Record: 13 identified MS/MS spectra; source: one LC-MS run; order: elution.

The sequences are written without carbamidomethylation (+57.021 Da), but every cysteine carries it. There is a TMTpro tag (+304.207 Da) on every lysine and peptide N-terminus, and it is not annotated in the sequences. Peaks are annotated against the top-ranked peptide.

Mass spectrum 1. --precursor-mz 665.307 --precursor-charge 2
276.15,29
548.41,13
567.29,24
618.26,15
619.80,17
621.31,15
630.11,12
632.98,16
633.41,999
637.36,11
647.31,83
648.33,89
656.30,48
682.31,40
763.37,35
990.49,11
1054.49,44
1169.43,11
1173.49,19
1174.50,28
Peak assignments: 276.15: y2, 648.33: y5, 763.37: y6, 567.29: b2, 682.31: b3, 1054.49: b6, 656.30: parent-H2O(2+)
Suggested sequence: M[Oxidation]DDGWETR - good, 90%

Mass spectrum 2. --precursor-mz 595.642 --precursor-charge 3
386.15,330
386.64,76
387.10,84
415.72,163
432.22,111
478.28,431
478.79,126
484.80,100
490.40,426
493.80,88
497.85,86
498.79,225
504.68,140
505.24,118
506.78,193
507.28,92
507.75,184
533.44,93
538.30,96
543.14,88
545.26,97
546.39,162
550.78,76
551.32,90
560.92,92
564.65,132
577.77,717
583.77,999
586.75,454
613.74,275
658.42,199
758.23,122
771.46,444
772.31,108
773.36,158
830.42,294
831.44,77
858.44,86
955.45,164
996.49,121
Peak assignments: 432.22: y3, 545.26: y4, 771.46: y6, 386.15: y6(2+), 858.44: y7, 955.45: y8, 478.28: y8(2+), 506.78: y9(2+), 490.40: b2, 658.42: b4, 773.36: b5, 830.42: b6, 996.49: b8-H2O, 772.31: y6 13C, 831.44: b6 13C
Suggested sequence: NAPADGPSPELQER - firm, 99%

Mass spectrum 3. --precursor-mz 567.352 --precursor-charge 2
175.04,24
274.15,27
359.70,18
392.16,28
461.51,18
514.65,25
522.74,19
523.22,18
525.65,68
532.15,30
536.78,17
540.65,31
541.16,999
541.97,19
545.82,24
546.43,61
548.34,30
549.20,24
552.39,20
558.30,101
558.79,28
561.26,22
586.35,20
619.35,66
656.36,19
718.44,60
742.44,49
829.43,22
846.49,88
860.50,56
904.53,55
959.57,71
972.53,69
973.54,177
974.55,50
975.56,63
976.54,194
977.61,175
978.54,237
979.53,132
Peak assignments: 175.04: y1, 586.35: y5, 742.44: y7, 392.16: b1, 548.34: b3, 619.35: b4, 718.44: b5, 846.49: b6, 959.57: b7, 829.43: b6-NH3, 558.30: parent-H2O(2+)
Suggested sequence: SGVAVQLR - good, 90%

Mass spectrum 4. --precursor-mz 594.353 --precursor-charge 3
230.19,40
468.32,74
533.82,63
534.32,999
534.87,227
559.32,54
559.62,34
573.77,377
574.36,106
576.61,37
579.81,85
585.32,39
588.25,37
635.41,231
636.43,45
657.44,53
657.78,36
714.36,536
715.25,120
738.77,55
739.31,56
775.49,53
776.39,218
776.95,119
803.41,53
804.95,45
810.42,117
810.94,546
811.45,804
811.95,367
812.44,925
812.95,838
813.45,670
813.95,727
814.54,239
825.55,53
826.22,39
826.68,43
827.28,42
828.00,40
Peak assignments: 635.41: y3, 534.32: y4(2+), 468.32: b1, 714.36: b3, 573.77: b4(2+), 636.43: y3 13C, 715.25: b3 13C
Suggested sequence: YMDKPSK - good, 95%

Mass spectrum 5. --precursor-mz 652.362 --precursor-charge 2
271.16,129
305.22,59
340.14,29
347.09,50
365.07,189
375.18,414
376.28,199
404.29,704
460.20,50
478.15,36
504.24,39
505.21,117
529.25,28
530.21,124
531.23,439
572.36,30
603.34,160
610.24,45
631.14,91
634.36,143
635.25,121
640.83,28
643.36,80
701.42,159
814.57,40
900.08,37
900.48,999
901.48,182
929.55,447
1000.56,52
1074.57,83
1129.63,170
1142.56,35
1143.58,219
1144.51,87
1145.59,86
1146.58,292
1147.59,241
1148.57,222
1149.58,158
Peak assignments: 375.18: y3, 603.34: y5, 900.48: y8, 404.29: b1, 572.36: b3, 701.42: b4, 814.57: b5, 929.55: b6, 1000.56: b7, 1129.63: b8, 643.36: parent-H2O(2+), 901.48: y8 13C
Suggested sequence: VPAELDAER - firm, 99%

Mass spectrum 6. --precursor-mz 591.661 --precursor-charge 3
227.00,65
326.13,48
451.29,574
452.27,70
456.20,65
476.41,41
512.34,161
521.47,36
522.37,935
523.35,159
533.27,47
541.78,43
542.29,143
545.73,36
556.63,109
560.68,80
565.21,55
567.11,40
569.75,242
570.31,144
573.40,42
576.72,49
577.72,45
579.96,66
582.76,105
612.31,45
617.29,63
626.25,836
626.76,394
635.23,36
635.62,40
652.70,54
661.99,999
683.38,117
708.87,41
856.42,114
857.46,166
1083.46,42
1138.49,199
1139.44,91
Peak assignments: 451.29: y1, 522.37: y2, 635.62: y3, 545.73: y8(2+), 683.38: b3, 512.34: b7(2+), 1138.49: b8, 569.75: b8(2+), 626.25: b9(2+), 661.99: b10(2+), 560.68: b8-H2O(2+), 452.27: y1 13C, 523.35: y2 13C, 1139.44: b8 13C
Suggested sequence: QYSPDGADIAK - good, 90%

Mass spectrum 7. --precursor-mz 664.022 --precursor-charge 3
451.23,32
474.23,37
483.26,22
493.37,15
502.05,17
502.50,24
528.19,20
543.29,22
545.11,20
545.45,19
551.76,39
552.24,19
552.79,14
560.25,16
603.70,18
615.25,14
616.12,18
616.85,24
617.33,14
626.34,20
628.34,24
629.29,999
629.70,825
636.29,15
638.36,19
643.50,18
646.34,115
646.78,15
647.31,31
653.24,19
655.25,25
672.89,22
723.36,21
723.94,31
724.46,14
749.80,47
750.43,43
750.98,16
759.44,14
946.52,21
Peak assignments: 474.23: y4, 646.34: y6, 946.52: b7, 502.50: b8(2+), 551.76: b9(2+), 672.89: b11(2+), 723.36: b12(2+), 628.34: y6-H2O, 629.29: y6-NH3
Suggested sequence: VVGADAEGVEITAQNGR - good, 90%

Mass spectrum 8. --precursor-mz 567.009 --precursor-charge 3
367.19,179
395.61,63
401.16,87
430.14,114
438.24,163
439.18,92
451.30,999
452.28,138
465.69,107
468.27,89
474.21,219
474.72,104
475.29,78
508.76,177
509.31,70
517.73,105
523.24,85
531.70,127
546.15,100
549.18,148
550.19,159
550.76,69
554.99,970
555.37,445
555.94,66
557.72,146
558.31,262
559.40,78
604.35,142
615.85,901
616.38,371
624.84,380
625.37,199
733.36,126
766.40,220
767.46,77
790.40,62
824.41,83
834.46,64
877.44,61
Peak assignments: 451.30: y1, 604.35: b3, 834.46: b5, 474.21: b6(2+), 517.73: b7(2+), 624.84: b9(2+), 508.76: b7-H2O(2+), 615.85: b9-H2O(2+), 452.28: y1 13C
Suggested sequence: IGETELSTLK - good, 90%

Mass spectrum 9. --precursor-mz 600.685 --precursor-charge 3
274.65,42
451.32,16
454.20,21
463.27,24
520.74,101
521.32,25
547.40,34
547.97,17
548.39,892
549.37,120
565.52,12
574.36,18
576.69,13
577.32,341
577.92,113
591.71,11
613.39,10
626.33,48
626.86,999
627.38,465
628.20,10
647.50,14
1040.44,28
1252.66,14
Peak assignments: 451.32: y1, 548.39: y2, 274.65: y2(2+), 647.50: y3, 463.27: b6(2+), 1040.44: b7, 520.74: b7(2+), 577.32: b8(2+), 1252.66: b9, 626.86: b9(2+), 454.20: b6-H2O(2+), 549.37: y2 13C
Suggested sequence: GAEYTVDLVPK - good, 90%

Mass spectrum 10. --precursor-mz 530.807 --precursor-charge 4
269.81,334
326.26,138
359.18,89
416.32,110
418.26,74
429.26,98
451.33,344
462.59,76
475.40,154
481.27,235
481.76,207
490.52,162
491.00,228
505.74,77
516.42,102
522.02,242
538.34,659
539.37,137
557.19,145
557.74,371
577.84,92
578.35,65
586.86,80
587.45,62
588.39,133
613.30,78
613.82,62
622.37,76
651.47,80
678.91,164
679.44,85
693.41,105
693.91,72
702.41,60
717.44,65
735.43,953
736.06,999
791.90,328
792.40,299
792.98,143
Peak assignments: 451.33: y1, 538.34: y2, 269.81: y2(2+), 651.47: y3, 326.26: y3(2+), 586.86: y8(2+), 622.37: y9(2+), 702.41: y10(2+), 475.40: b2, 588.39: b3, 717.44: b4, 678.91: b10(2+), 735.43: b11(2+), 791.90: b12(2+), 539.37: y2 13C
Suggested sequence: AVLECAGVHDILSK - firm, 99%

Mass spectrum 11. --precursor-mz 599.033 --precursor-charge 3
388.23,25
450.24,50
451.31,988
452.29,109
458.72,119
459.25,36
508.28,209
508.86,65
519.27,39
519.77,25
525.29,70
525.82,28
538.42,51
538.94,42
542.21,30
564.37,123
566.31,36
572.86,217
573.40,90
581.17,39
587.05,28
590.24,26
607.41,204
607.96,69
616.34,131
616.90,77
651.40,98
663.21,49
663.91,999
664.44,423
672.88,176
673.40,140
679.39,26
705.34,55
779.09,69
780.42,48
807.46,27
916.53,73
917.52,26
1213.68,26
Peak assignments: 451.31: y1, 564.37: y2, 651.40: y3, 780.42: y4, 916.53: b6, 458.72: b6(2+), 508.28: b7(2+), 572.86: b8(2+), 616.34: b9(2+), 672.88: b10(2+), 1213.68: b9-H2O, 607.41: b9-H2O(2+), 663.91: b10-H2O(2+), 452.29: y1 13C, 917.52: b6 13C
Suggested sequence: AIANLEVESLK - firm, 98%

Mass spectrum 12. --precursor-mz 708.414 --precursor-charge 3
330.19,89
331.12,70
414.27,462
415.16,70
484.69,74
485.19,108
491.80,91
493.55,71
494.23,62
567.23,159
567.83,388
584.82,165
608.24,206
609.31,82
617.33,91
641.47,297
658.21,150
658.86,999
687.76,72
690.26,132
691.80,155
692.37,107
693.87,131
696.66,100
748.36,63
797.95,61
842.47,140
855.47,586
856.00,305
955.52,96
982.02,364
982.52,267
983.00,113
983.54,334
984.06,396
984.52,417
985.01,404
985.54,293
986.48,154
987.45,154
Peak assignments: 414.27: y4, 842.47: y8, 955.52: y9, 693.87: y12(2+), 982.52: b3, 491.80: b3(2+), 584.82: b4(2+), 641.47: b5(2+), 691.80: b6(2+), 748.36: b7(2+), 797.95: b8(2+), 855.47: b9(2+), 415.16: y4 13C
Suggested sequence: KMNWLTIVDAAPR - firm, 99%

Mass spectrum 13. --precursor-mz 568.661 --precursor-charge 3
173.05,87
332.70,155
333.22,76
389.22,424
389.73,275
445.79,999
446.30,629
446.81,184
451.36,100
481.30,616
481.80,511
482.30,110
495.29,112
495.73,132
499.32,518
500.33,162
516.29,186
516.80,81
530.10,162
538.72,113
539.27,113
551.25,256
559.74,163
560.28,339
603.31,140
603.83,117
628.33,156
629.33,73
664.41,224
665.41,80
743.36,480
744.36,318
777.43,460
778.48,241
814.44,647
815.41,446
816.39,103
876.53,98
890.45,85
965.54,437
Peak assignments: 499.32: y4, 628.33: y5, 743.36: y6, 814.44: y7, 664.41: b3, 332.70: b3(2+), 777.43: b4, 389.22: b4(2+), 890.45: b5, 445.79: b5(2+), 481.80: b6(2+), 538.72: b7(2+), 603.31: b8(2+), 530.10: b7-H2O(2+), 500.33: y4 13C, 629.33: y5 13C, 665.41: b3 13C, 778.48: b4 13C
Suggested sequence: IVM[Oxidation]LLADEPNIR - firm, 99%

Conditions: Derived from Streptomyces formicae. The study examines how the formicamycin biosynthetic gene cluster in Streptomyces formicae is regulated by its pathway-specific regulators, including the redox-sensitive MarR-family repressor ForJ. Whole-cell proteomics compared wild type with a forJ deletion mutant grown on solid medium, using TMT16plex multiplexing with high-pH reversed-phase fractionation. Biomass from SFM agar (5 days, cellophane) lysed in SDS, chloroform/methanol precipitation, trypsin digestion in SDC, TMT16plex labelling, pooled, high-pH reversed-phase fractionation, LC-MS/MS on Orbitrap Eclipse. Peptides were produced with trypsin as the protease. Instrument used: Orbitrap Eclipse. Fragmentation used: CID. MS2 resolution: low (0.5 m/z tolerance).